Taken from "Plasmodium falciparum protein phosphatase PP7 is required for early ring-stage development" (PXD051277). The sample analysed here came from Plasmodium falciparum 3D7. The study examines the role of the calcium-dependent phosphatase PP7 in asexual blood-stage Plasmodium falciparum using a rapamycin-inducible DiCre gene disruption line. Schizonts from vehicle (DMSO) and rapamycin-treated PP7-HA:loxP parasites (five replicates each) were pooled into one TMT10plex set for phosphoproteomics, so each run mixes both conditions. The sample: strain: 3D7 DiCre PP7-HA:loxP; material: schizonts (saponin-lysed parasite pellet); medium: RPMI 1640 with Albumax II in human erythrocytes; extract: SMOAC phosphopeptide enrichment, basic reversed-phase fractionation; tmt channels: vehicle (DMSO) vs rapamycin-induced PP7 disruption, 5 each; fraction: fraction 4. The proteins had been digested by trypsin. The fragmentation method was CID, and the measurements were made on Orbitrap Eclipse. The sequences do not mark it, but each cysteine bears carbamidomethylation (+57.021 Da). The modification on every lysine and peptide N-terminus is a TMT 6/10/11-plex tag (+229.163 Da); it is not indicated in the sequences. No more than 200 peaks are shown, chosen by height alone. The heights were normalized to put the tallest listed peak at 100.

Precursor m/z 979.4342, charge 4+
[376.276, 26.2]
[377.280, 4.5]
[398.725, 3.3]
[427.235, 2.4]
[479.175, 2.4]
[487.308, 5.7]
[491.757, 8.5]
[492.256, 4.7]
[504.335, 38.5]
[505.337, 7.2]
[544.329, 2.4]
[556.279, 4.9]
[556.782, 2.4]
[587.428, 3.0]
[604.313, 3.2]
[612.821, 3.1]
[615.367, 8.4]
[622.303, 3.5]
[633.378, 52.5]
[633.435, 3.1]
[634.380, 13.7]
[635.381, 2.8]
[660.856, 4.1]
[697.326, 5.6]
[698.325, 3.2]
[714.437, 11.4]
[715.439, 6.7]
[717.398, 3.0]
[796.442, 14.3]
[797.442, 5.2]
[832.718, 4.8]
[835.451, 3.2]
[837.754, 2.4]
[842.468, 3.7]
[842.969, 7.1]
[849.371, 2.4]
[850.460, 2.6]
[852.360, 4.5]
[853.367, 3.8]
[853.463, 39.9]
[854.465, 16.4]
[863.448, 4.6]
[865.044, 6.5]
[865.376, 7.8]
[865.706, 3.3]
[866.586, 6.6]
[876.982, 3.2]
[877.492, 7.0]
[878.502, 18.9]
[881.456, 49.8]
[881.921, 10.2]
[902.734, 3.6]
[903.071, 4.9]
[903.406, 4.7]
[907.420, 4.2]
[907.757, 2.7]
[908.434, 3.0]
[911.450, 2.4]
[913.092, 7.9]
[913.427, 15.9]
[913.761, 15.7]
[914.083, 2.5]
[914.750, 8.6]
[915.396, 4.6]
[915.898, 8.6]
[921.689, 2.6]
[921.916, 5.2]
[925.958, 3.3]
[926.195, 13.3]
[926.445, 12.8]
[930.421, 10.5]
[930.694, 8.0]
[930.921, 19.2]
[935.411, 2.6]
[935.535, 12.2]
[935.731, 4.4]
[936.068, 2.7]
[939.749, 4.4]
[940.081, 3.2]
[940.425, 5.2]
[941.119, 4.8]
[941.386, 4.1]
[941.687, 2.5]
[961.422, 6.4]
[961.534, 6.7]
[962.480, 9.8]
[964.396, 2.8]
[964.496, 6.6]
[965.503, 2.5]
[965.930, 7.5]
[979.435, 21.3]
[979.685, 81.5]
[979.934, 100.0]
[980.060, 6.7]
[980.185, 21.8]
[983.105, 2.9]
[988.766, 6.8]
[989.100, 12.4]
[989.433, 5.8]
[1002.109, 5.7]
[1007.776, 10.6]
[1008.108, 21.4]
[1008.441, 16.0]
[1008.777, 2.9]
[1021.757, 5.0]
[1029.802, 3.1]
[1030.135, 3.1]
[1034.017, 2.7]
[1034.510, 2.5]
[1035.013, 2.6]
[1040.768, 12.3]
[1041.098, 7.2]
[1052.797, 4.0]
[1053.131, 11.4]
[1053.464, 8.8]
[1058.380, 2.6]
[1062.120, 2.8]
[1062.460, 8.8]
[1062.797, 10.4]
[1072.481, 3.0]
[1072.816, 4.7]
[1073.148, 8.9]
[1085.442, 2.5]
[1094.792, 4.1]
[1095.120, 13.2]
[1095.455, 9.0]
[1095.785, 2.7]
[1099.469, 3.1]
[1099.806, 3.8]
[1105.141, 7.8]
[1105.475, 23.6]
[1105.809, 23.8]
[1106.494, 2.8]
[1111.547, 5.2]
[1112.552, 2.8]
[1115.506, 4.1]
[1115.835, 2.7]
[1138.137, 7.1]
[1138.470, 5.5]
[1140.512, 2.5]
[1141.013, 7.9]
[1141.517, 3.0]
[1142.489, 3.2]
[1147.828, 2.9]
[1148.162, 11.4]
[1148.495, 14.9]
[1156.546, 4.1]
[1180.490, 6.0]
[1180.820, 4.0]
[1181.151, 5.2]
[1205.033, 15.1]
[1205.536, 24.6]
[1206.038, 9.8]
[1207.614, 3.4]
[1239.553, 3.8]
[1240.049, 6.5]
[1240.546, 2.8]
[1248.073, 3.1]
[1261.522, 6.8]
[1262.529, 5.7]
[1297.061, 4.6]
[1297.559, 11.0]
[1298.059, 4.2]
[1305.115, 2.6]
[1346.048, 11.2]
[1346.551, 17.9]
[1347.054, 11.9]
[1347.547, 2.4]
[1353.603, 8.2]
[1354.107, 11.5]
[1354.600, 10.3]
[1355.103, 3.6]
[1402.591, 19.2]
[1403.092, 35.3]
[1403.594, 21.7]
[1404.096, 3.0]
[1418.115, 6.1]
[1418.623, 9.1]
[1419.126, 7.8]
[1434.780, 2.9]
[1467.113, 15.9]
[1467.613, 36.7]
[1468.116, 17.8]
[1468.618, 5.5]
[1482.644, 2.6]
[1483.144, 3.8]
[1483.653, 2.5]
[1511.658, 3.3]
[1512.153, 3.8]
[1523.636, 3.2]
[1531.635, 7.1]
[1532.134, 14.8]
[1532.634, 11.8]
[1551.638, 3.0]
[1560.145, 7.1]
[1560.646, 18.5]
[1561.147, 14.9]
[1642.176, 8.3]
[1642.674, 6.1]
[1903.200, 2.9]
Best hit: SVQGIYTNDIILHS[Phospho]FS[Phospho]DES[Phospho]DLEEGYEQK, high, 95%
Chemical formula: C156[13C]8H253N36[15N]2O66P3
Explained intensity: 55%
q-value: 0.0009
From protein: Uncharacterized protein (PF3D7_1312800, Q8IEJ4)
Position in protein: 1857-1884
Measured neutral mass: 3913.708 Da
Order not fixed by the main ion series: S1-Q3, G4-I5, T7-D9, I10-H13, S14-D17, S19-D20
Ion assignments:
y(1): 376.276
y(1) iso1: 377.280
y(4)++: 398.725
y(5)++: 427.235
int(EEGY): 479.175
y(2)-NH3: 487.308
y(6)++: 491.757
y(6)++ iso1: 492.256
y(2): 504.335
y(2) iso1: 505.337
b(3): 544.329
y(7)++: 556.279
y(7)++ iso1: 556.782
y(8)++: 612.821
y(3)-H2O: 615.367
y(3): 633.378
y(3) iso1: 634.380
y(3) iso2: 635.381
b(5): 714.437
b(5) iso1: 715.439
y(4): 796.442
y(4) iso1: 797.442
y(5)-H2O: 835.451
b(13)++: 842.468
b(13)++ iso1: 842.969
y(5): 853.463
y(5) iso1: 854.465
b(14)-H3PO4++: 876.982
b(6): 877.492
y(6)-H2O: 964.496
y(6)-H2O iso1: 965.503
p++++: 979.435
p++++ iso1: 979.685
p++++ iso2: 979.934
p++++ iso3: 980.185
b(16)-H3PO4++: 1034.017
b(16)-H3PO4++ iso1: 1034.510
b(16)-H3PO4++ iso2: 1035.013
y(7): 1111.547
y(7) iso1: 1112.552
b(17)++: 1140.512
b(18)++: 1205.033
b(18)++ iso1: 1205.536
b(18)++ iso2: 1206.038
b(9): 1207.614
b(19)-H3PO4++: 1239.553
b(19)-H3PO4++ iso1: 1240.049
b(19)-H3PO4++ iso2: 1240.546
b(20)-H3PO4++: 1297.061
b(20)-H3PO4++ iso1: 1297.559
b(20)-H3PO4++ iso2: 1298.059
b(20)++: 1346.048
b(20)++ iso1: 1346.551
b(20)++ iso2: 1347.054
b(20)++ iso3: 1347.547
b(21)-H3PO4++: 1353.603
b(21)-H3PO4++ iso1: 1354.107
b(21)-H3PO4++ iso2: 1354.600
b(21)-H3PO4++ iso3: 1355.103
b(21)++: 1402.591
b(21)++ iso1: 1403.092
b(21)++ iso2: 1403.594
b(21)++ iso3: 1404.096
b(22)-H3PO4++: 1418.115
b(22)-H3PO4++ iso1: 1418.623
b(22)-H3PO4++ iso2: 1419.126
b(22)++: 1467.113
b(22)++ iso1: 1467.613
b(22)++ iso2: 1468.116
b(22)++ iso3: 1468.618
b(23)-H3PO4++: 1482.644
b(23)-H3PO4++ iso1: 1483.144
b(23)-H3PO4++ iso2: 1483.653
b(23)++: 1531.635
b(23)++ iso1: 1532.134
b(23)++ iso2: 1532.634
b(24)-NH3++: 1551.638
b(24)++: 1560.145
b(24)++ iso1: 1560.646
b(24)++ iso2: 1561.147